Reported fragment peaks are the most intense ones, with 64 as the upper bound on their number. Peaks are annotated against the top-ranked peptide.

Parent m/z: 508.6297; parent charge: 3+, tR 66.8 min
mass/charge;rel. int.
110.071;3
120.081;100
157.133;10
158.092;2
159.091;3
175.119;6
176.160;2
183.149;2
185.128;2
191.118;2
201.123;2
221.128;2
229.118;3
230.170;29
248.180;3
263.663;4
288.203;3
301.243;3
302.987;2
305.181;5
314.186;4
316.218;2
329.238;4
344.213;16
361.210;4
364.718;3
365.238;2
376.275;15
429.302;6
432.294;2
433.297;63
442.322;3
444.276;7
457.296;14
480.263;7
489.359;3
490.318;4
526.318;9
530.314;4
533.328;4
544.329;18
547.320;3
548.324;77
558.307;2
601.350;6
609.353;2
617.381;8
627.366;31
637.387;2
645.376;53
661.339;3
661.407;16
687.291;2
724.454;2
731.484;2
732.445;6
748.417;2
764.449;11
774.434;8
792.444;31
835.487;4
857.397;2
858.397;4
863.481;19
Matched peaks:
imm(F): 120.081
whole tag: 230.170
y1: 376.275
y2: 433.297
y3: 490.318
y4: 637.387
b4: 661.339
Best candidate: (+229.16)-DTQSILFGGK(+229.16)
Assignment confidence: leaning, 80%
Could also be: (+229.16)-HPITNAIDGK(+229.16), doubtful, 15%
Observed mass: 1522.867 Da

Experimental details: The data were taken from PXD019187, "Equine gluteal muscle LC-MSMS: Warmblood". Species sampled: Equus caballus. Snap-frozen gluteal muscle in RIPA buffer; FASP trypsin digest; C18 desalting; TMT10 labelling, pooled; OFFGEL fractionation into 12 fractions; EASY-nLC 1200 C18 nano-LC; Q Exactive HF-X, top 20 HCD. Recorded for this sample: strain: Warmblood; material: gluteus medius muscle; mixed groups: myofibrillar myopathy and control horses in one TMT10 set; extract: RIPA buffer protein extract, tryptic peptides. Enzyme used for proteolysis: trypsin.